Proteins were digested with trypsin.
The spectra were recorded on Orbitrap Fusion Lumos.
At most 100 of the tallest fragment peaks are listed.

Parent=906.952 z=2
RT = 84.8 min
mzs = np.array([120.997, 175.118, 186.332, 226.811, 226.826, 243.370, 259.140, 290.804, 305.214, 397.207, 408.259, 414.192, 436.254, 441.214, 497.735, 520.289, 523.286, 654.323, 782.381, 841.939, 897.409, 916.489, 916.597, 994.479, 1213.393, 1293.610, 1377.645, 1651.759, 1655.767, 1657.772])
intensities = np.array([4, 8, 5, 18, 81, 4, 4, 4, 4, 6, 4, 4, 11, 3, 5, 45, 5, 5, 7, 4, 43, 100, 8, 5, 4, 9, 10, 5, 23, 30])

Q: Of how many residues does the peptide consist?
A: Residues: 13.

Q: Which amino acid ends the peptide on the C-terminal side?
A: Arginine (R).

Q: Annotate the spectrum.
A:
175.118  y1
259.140  y2-NH3
305.214  intact tag
397.207  DPIA internal
408.259  a1
436.254  b1
520.289  y4
523.286  b2
654.323  b3
782.381  b4
897.409  b5
916.489  y8
1293.610  b9
1377.645  y12

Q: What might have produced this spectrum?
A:
* [TMTpro]-MSMQDPIADMLTR, 99%

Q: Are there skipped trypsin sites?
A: Missed sites: 0.

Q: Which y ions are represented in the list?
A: y1, y4, y8 and y12.

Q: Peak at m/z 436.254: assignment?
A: m/z 436.254 is b1: the first residue (M), charge 1+.